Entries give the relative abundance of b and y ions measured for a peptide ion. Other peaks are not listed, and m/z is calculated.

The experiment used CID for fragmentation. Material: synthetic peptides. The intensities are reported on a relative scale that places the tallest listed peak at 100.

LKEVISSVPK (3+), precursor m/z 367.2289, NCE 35
Mz=121.60 | RelativeIntensity=1 | id=b2++
Mz=147.11 | RelativeIntensity=2 | id=y1+
Mz=172.12 | RelativeIntensity=1 | id=y3++
Mz=186.12 | RelativeIntensity=1 | id=b3++
Mz=215.64 | RelativeIntensity=3 | id=y4++
Mz=235.65 | RelativeIntensity=1 | id=b4++
Mz=242.19 | RelativeIntensity=2 | id=b2+
Mz=244.17 | RelativeIntensity=15 | id=y2+
Mz=259.15 | RelativeIntensity=56 | id=y5++
Mz=292.19 | RelativeIntensity=73 | id=b5++
Mz=315.69 | RelativeIntensity=6 | id=y6++
Mz=335.71 | RelativeIntensity=15 | id=b6++
Mz=343.23 | RelativeIntensity=11 | id=y3+
Mz=371.23 | RelativeIntensity=1 | id=b3+
Mz=379.23 | RelativeIntensity=1 | id=b7++
Mz=428.76 | RelativeIntensity=4 | id=b8++
Mz=430.27 | RelativeIntensity=30 | id=y4+
Mz=470.30 | RelativeIntensity=18 | id=b4+
Mz=477.29 | RelativeIntensity=1 | id=b9++
Mz=493.80 | RelativeIntensity=6 | id=y9++
Mz=517.30 | RelativeIntensity=100 | id=y5+
Mz=583.38 | RelativeIntensity=25 | id=b5+
Mz=630.38 | RelativeIntensity=2 | id=y6+
Mz=670.41 | RelativeIntensity=3 | id=b6+
Mz=757.45 | RelativeIntensity=1 | id=b7+

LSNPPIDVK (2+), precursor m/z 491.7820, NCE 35
Mz=147.11 | RelativeIntensity=1 | id=y1+
Mz=201.12 | RelativeIntensity=14 | id=b2+
Mz=246.18 | RelativeIntensity=21 | id=y2+
Mz=286.18 | RelativeIntensity=2 | id=y5++
Mz=315.17 | RelativeIntensity=15 | id=b3+
Mz=334.70 | RelativeIntensity=5 | id=y6++
Mz=361.21 | RelativeIntensity=3 | id=y3+
Mz=391.72 | RelativeIntensity=78 | id=y7++
Mz=412.22 | RelativeIntensity=3 | id=b4+
Mz=435.24 | RelativeIntensity=5 | id=y8++
Mz=474.29 | RelativeIntensity=5 | id=y4+
Mz=509.27 | RelativeIntensity=1 | id=b5+
Mz=571.34 | RelativeIntensity=9 | id=y5+
Mz=622.36 | RelativeIntensity=3 | id=b6+
Mz=668.40 | RelativeIntensity=100 | id=y6+
Mz=737.38 | RelativeIntensity=25 | id=b7+
Mz=782.44 | RelativeIntensity=54 | id=y7+
Mz=836.45 | RelativeIntensity=3 | id=b8+
Mz=869.47 | RelativeIntensity=9 | id=y8+

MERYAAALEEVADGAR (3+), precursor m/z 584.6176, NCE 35
Mz=175.12 | RelativeIntensity=4 | id=y1+
Mz=209.10 | RelativeIntensity=1 | id=b3++
Mz=209.61 | RelativeIntensity=1 | id=y4++
Mz=245.12 | RelativeIntensity=1 | id=y5++
Mz=246.16 | RelativeIntensity=4 | id=y2+
Mz=261.09 | RelativeIntensity=4 | id=b2+
Mz=294.66 | RelativeIntensity=2 | id=y6++
Mz=303.18 | RelativeIntensity=24 | id=y3+
Mz=326.15 | RelativeIntensity=1 | id=b5++
Mz=359.18 | RelativeIntensity=5 | id=y7++
Mz=397.19 | RelativeIntensity=4 | id=b7++
Mz=417.19 | RelativeIntensity=3 | id=b3+
Mz=418.20 | RelativeIntensity=47 | id=y4+
Mz=423.70 | RelativeIntensity=6 | id=y8++
Mz=453.73 | RelativeIntensity=19 | id=b8++
Mz=480.24 | RelativeIntensity=9 | id=y9++
Mz=489.24 | RelativeIntensity=74 | id=y5+
Mz=518.25 | RelativeIntensity=39 | id=b9++
Mz=551.28 | RelativeIntensity=3 | id=y11++
Mz=586.80 | RelativeIntensity=1 | id=y12++
Mz=588.31 | RelativeIntensity=2 | id=y6+
Mz=632.31 | RelativeIntensity=100 | id=b11++
Mz=651.29 | RelativeIntensity=6 | id=b5+
Mz=667.82 | RelativeIntensity=71 | id=b12++
Mz=668.33 | RelativeIntensity=71 | id=y13++
Mz=717.35 | RelativeIntensity=27 | id=y7+
Mz=722.33 | RelativeIntensity=6 | id=b6+
Mz=725.34 | RelativeIntensity=43 | id=b13++
Mz=746.38 | RelativeIntensity=8 | id=y14++
Mz=753.85 | RelativeIntensity=11 | id=b14++
Mz=789.37 | RelativeIntensity=28 | id=b15++
Mz=793.37 | RelativeIntensity=14 | id=b7+
Mz=810.90 | RelativeIntensity=3 | id=y15++
Mz=846.40 | RelativeIntensity=15 | id=y8+
Mz=906.45 | RelativeIntensity=12 | id=b8+
Mz=959.48 | RelativeIntensity=2 | id=y9+
Mz=1030.52 | RelativeIntensity=1 | id=y10+
Mz=1035.49 | RelativeIntensity=5 | id=b9+
Mz=1101.55 | RelativeIntensity=1 | id=y11+
Mz=1164.54 | RelativeIntensity=3 | id=b10+
Mz=1172.59 | RelativeIntensity=1 | id=y12+
Mz=1263.60 | RelativeIntensity=1 | id=b11+

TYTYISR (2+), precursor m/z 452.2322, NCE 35
Mz=175.12 | RelativeIntensity=1 | id=y1+
Mz=262.15 | RelativeIntensity=3 | id=y2+
Mz=265.12 | RelativeIntensity=30 | id=b2+
Mz=269.65 | RelativeIntensity=1 | id=y4++
Mz=320.18 | RelativeIntensity=1 | id=y5++
Mz=366.17 | RelativeIntensity=6 | id=b3+
Mz=375.24 | RelativeIntensity=7 | id=y3+
Mz=401.71 | RelativeIntensity=1 | id=y6++
Mz=529.23 | RelativeIntensity=1 | id=b4+
Mz=538.30 | RelativeIntensity=15 | id=y4+
Mz=639.35 | RelativeIntensity=100 | id=y5+
Mz=642.31 | RelativeIntensity=2 | id=b5+
Mz=729.35 | RelativeIntensity=1 | id=b6+
Mz=802.41 | RelativeIntensity=1 | id=y6+

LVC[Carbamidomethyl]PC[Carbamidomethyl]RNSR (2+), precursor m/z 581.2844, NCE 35
Mz=175.12 | RelativeIntensity=27 | id=y1+
Mz=213.16 | RelativeIntensity=30 | id=b2+
Mz=262.15 | RelativeIntensity=15 | id=y2+
Mz=373.19 | RelativeIntensity=64 | id=b3+
Mz=376.19 | RelativeIntensity=35 | id=y3+
Mz=393.69 | RelativeIntensity=9 | id=b6++
Mz=395.19 | RelativeIntensity=61 | id=y6++
Mz=450.71 | RelativeIntensity=17 | id=b7++
Mz=470.24 | RelativeIntensity=70 | id=b4+
Mz=475.21 | RelativeIntensity=100 | id=y7++
Mz=524.74 | RelativeIntensity=51 | id=y8++
Mz=532.30 | RelativeIntensity=35 | id=y4+
Mz=630.27 | RelativeIntensity=12 | id=b5+
Mz=692.33 | RelativeIntensity=23 | id=y5+
Mz=786.37 | RelativeIntensity=21 | id=b6+
Mz=789.38 | RelativeIntensity=37 | id=y6+
Mz=900.42 | RelativeIntensity=28 | id=b7+
Mz=949.41 | RelativeIntensity=15 | id=y7+
Mz=987.45 | RelativeIntensity=40 | id=b8+
Mz=1048.48 | RelativeIntensity=1 | id=y8+

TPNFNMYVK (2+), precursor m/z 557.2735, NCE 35
Mz=199.11 | RelativeIntensity=6 | id=b2+
Mz=246.18 | RelativeIntensity=3 | id=y2+
Mz=313.15 | RelativeIntensity=3 | id=b3+
Mz=327.67 | RelativeIntensity=1 | id=y5++
Mz=401.20 | RelativeIntensity=3 | id=y6++
Mz=409.24 | RelativeIntensity=7 | id=y3+
Mz=458.22 | RelativeIntensity=11 | id=y7++
Mz=460.22 | RelativeIntensity=5 | id=b4+
Mz=506.75 | RelativeIntensity=100 | id=y8++
Mz=540.29 | RelativeIntensity=27 | id=y4+
Mz=574.26 | RelativeIntensity=2 | id=b5+
Mz=654.33 | RelativeIntensity=24 | id=y5+
Mz=705.30 | RelativeIntensity=5 | id=b6+
Mz=801.40 | RelativeIntensity=19 | id=y6+
Mz=868.37 | RelativeIntensity=5 | id=b7+
Mz=915.44 | RelativeIntensity=35 | id=y7+
Mz=967.43 | RelativeIntensity=8 | id=b8+
Mz=1012.49 | RelativeIntensity=4 | id=y8+

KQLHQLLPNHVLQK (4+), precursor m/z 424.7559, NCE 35
Mz=129.08 | RelativeIntensity=19 | id=b2++
Mz=138.09 | RelativeIntensity=1 | id=y2++
Mz=147.11 | RelativeIntensity=10 | id=y1+
Mz=244.17 | RelativeIntensity=6 | id=y4++
Mz=250.15 | RelativeIntensity=1 | id=b6+++
Mz=254.16 | RelativeIntensity=17 | id=b4++
Mz=257.16 | RelativeIntensity=1 | id=b2+
Mz=275.17 | RelativeIntensity=7 | id=y2+
Mz=279.16 | RelativeIntensity=3 | id=y7+++
Mz=312.70 | RelativeIntensity=14 | id=y5++
Mz=316.86 | RelativeIntensity=5 | id=y8+++
Mz=318.18 | RelativeIntensity=38 | id=b5++
Mz=320.20 | RelativeIntensity=1 | id=b8+++
Mz=354.55 | RelativeIntensity=4 | id=y9+++
Mz=358.21 | RelativeIntensity=6 | id=b9+++
Mz=370.24 | RelativeIntensity=8 | id=b3+
Mz=374.73 | RelativeIntensity=40 | id=b6++
Mz=388.26 | RelativeIntensity=100 | id=y3+
Mz=397.24 | RelativeIntensity=44 | id=y10+++
Mz=403.90 | RelativeIntensity=95 | id=b10+++
Mz=418.24 | RelativeIntensity=90 | id=y7++
Mz=431.27 | RelativeIntensity=65 | id=b7++
Mz=436.92 | RelativeIntensity=41 | id=b11+++
Mz=442.93 | RelativeIntensity=14 | id=y11+++
Mz=474.62 | RelativeIntensity=70 | id=b12+++
Mz=474.78 | RelativeIntensity=70 | id=y8++
Mz=479.80 | RelativeIntensity=1 | id=b8++
Mz=480.62 | RelativeIntensity=31 | id=y12+++
Mz=487.32 | RelativeIntensity=52 | id=y4+
Mz=507.30 | RelativeIntensity=46 | id=b4+
Mz=523.31 | RelativeIntensity=62 | id=y13+++
Mz=531.33 | RelativeIntensity=43 | id=y9++
Mz=536.82 | RelativeIntensity=50 | id=b9++
Mz=595.36 | RelativeIntensity=19 | id=y10++
Mz=605.35 | RelativeIntensity=52 | id=b10++
Mz=624.38 | RelativeIntensity=6 | id=y5+
Mz=635.36 | RelativeIntensity=7 | id=b5+
Mz=654.88 | RelativeIntensity=6 | id=b11++
Mz=663.89 | RelativeIntensity=4 | id=y11++
Mz=711.42 | RelativeIntensity=16 | id=b12++
Mz=720.43 | RelativeIntensity=3 | id=y12++
Mz=738.43 | RelativeIntensity=1 | id=y6+
Mz=748.45 | RelativeIntensity=2 | id=b6+
Mz=775.45 | RelativeIntensity=1 | id=b13++
Mz=784.46 | RelativeIntensity=1 | id=y13++
Mz=835.48 | RelativeIntensity=9 | id=y7+
Mz=861.53 | RelativeIntensity=5 | id=b7+
Mz=948.56 | RelativeIntensity=1 | id=y8+
Mz=1072.63 | RelativeIntensity=1 | id=b9+

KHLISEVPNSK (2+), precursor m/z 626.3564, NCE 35
Mz=234.14 | RelativeIntensity=1 | id=y2+
Mz=266.16 | RelativeIntensity=3 | id=b2+
Mz=290.18 | RelativeIntensity=1 | id=b5++
Mz=337.18 | RelativeIntensity=1 | id=y6++
Mz=348.19 | RelativeIntensity=1 | id=y3+
Mz=379.25 | RelativeIntensity=4 | id=b3+
Mz=404.24 | RelativeIntensity=1 | id=b7++
Mz=437.24 | RelativeIntensity=1 | id=y8++
Mz=445.24 | RelativeIntensity=16 | id=y4+
Mz=492.33 | RelativeIntensity=4 | id=b4+
Mz=509.79 | RelativeIntensity=1 | id=b9++
Mz=544.31 | RelativeIntensity=9 | id=y5+
Mz=553.30 | RelativeIntensity=4 | id=b10++
Mz=562.31 | RelativeIntensity=100 | id=y10++
Mz=579.36 | RelativeIntensity=2 | id=b5+
Mz=673.35 | RelativeIntensity=2 | id=y6+
Mz=708.40 | RelativeIntensity=4 | id=b6+
Mz=760.38 | RelativeIntensity=16 | id=y7+
Mz=807.47 | RelativeIntensity=12 | id=b7+
Mz=873.47 | RelativeIntensity=25 | id=y8+
Mz=904.53 | RelativeIntensity=1 | id=b8+
Mz=986.55 | RelativeIntensity=19 | id=y9+
Mz=1018.57 | RelativeIntensity=2 | id=b9+
Mz=1105.60 | RelativeIntensity=2 | id=b10+
Mz=1123.61 | RelativeIntensity=5 | id=y10+

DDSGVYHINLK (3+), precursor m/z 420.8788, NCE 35
Mz=147.11 | RelativeIntensity=1 | id=y1+
Mz=231.06 | RelativeIntensity=17 | id=b2+
Mz=244.17 | RelativeIntensity=1 | id=y4++
Mz=260.20 | RelativeIntensity=1 | id=y2+
Mz=312.70 | RelativeIntensity=1 | id=y5++
Mz=318.09 | RelativeIntensity=2 | id=b3+
Mz=394.23 | RelativeIntensity=22 | id=y6++
Mz=443.76 | RelativeIntensity=9 | id=y7++
Mz=444.20 | RelativeIntensity=9 | id=b8++
Mz=472.27 | RelativeIntensity=22 | id=y8++
Mz=474.18 | RelativeIntensity=1 | id=b5+
Mz=487.32 | RelativeIntensity=1 | id=y4+
Mz=501.22 | RelativeIntensity=1 | id=b9++
Mz=515.79 | RelativeIntensity=100 | id=y9++
Mz=557.76 | RelativeIntensity=1 | id=b10++
Mz=573.30 | RelativeIntensity=4 | id=y10++
Mz=624.38 | RelativeIntensity=1 | id=y5+
Mz=637.25 | RelativeIntensity=1 | id=b6+
Mz=774.31 | RelativeIntensity=1 | id=b7+
Mz=787.45 | RelativeIntensity=1 | id=y6+
Mz=886.51 | RelativeIntensity=1 | id=y7+
Mz=887.39 | RelativeIntensity=1 | id=b8+

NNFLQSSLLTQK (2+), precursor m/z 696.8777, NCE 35
Mz=229.09 | RelativeIntensity=10 | id=b2+
Mz=275.17 | RelativeIntensity=5 | id=y2+
Mz=376.16 | RelativeIntensity=100 | id=b3+
Mz=376.22 | RelativeIntensity=100 | id=y3+
Mz=452.76 | RelativeIntensity=1 | id=y8++
Mz=489.25 | RelativeIntensity=51 | id=b4+
Mz=489.30 | RelativeIntensity=51 | id=y4+
Mz=509.30 | RelativeIntensity=1 | id=y9++
Mz=582.83 | RelativeIntensity=8 | id=y10++
Mz=602.39 | RelativeIntensity=14 | id=y5+
Mz=617.30 | RelativeIntensity=16 | id=b5+
Mz=639.86 | RelativeIntensity=6 | id=y11++
Mz=689.42 | RelativeIntensity=33 | id=y6+
Mz=704.34 | RelativeIntensity=2 | id=b6+
Mz=776.45 | RelativeIntensity=59 | id=y7+
Mz=791.37 | RelativeIntensity=3 | id=b7+
Mz=904.45 | RelativeIntensity=80 | id=b8+
Mz=904.51 | RelativeIntensity=80 | id=y8+
Mz=1017.54 | RelativeIntensity=95 | id=b9+
Mz=1017.59 | RelativeIntensity=95 | id=y9+
Mz=1118.58 | RelativeIntensity=6 | id=b10+
Mz=1164.66 | RelativeIntensity=33 | id=y10+
Mz=1246.64 | RelativeIntensity=6 | id=b11+
Mz=1278.71 | RelativeIntensity=1 | id=y11+

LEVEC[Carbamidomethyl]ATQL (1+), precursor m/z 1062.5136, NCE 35
Mz=342.20 | RelativeIntensity=2 | id=b3+
Mz=361.21 | RelativeIntensity=3 | id=y3+
Mz=432.25 | RelativeIntensity=1 | id=y4+
Mz=471.24 | RelativeIntensity=2 | id=b4+
Mz=592.28 | RelativeIntensity=15 | id=y5+
Mz=631.28 | RelativeIntensity=9 | id=b5+
Mz=702.31 | RelativeIntensity=27 | id=b6+
Mz=721.32 | RelativeIntensity=7 | id=y6+
Mz=803.36 | RelativeIntensity=31 | id=b7+
Mz=820.39 | RelativeIntensity=15 | id=y7+
Mz=931.42 | RelativeIntensity=100 | id=b8+
Mz=949.43 | RelativeIntensity=2 | id=y8+